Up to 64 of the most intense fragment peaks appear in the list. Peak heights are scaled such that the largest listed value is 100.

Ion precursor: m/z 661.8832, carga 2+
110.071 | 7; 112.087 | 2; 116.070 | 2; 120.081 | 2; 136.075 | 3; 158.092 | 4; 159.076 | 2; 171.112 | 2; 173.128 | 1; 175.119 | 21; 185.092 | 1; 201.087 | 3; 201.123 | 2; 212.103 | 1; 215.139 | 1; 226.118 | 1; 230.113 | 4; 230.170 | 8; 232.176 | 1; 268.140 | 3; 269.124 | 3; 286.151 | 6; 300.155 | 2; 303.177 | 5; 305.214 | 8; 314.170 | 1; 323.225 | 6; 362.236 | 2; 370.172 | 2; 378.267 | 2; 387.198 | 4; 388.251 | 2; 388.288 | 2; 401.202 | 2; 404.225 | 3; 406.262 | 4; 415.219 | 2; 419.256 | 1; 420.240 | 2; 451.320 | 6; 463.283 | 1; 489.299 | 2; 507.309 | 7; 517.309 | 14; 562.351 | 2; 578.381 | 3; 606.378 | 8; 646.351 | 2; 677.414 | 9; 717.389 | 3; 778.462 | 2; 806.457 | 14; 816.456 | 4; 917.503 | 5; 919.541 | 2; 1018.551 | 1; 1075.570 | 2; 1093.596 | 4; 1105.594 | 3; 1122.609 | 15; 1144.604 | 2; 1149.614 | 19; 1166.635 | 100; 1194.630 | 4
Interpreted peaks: 175.119 -> y1, 303.177 -> y2, 404.225 -> y3, 517.309 -> y4, 646.351 -> y5, 717.389 -> y6, 816.456 -> y7, 917.503 -> y8, 406.262 -> b1, 507.309 -> b2, 606.378 -> b3, 677.414 -> b4, 806.457 -> b5, 919.541 -> b6, 158.092 -> y1-NH3, 286.151 -> y2-NH3, 387.198 -> y3-NH3, 489.299 -> b2-H2O, 378.267 -> a1, 578.381 -> a3, 778.462 -> a5, 300.155 -> internal VAE, 314.170 -> internal AEL, 401.202 -> internal TVAE, 415.219 -> internal AELT, 112.087 -> Imm-R-NH3, 305.214 -> tag ion
Peptide: [TMTpro]-TTVAELTQR, probability 0.99
Modified residues: a TMTpro tag on the N-terminus
Calculated mass: 1321.7526 Da
Cleavages seen: 8 of 8
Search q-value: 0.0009
Source protein: Plectin (Plec, Q9QXS1)
Measured neutral mass: 1321.752 Da
Termini: one end was not made by the enzyme
Order not shown by the fragments: none

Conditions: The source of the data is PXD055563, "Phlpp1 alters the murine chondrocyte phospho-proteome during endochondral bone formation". Organism(s): Mus musculus. Experimental condition: material: chondrocytes; extract: total protein (unenriched); fraction: 01. Proteins were digested with trypsin. The instrument was Orbitrap Fusion Lumos.